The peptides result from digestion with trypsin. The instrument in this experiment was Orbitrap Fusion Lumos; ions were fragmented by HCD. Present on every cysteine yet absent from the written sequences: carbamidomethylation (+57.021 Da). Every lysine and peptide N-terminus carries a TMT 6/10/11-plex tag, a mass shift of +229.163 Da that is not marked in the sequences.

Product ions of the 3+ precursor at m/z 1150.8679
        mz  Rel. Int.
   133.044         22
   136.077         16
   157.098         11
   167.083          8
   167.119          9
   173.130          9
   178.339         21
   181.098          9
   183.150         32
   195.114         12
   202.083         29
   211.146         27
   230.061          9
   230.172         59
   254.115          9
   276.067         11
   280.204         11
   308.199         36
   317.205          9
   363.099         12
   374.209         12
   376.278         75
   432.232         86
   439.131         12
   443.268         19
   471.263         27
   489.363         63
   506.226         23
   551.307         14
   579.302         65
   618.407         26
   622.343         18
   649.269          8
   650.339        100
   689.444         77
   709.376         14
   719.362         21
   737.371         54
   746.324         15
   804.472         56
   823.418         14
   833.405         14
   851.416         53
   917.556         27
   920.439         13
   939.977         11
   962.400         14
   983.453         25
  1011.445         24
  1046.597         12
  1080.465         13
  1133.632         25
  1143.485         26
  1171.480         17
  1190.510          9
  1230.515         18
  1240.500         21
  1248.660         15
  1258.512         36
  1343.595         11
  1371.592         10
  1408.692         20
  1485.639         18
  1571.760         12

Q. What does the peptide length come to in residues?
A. A total of 26 residues.

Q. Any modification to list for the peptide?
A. No.

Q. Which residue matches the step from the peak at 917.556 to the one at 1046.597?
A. The peaks are 129.041 apart, matching glutamate (E) with residue mass 129.043.

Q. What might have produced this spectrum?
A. SDFASNCCSINSPPLYCDSEIDAELK
Reliability: firm

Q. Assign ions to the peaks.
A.
b4 650.339
b2 432.232
y4 689.444
y1 376.278
b3 579.302
y2 489.363
cleaved tag 230.172
y5 804.472
b5 737.371
b6 851.416
int(PPL) 308.199
b9 1258.512
int(PL-CO) 183.150
int(SN) 202.083
int(PPLY) 471.263
y6 917.556
int(PL) 211.146
y3 618.407
a8 1143.485
a7 983.453
y8 1133.632
b7 1011.445
Imm-C(cam) 133.044
b9-H2O 1240.500
b5-H2O 719.362
y10 1408.692
b11 1485.639
a9 1230.515
a4 622.343
b8 1171.480
Imm-Y 136.077
y9 1248.660
int(PPLYCD) 746.324
a6 823.418
b6-H2O 833.405
a5 709.376
a3 551.307
int(PP) 195.114
int(CDS) 363.099
y11 1571.760
int(YCD) 439.131
int(PLY) 374.209
y7 1046.597
y14 2+ 939.977
a10 1343.595
int(CD) 276.067
b10 1371.592
b1 317.205
int(PP-CO) 167.119
int(PLYCD) 649.269

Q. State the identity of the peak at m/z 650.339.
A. That's b4 at m/z 650.339, in other words the first 4 residues (SDFA), charge 1+.

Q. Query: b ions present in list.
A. b1, b2, b3, b4, b5, b6, b7, b8, b9, b10 and b11.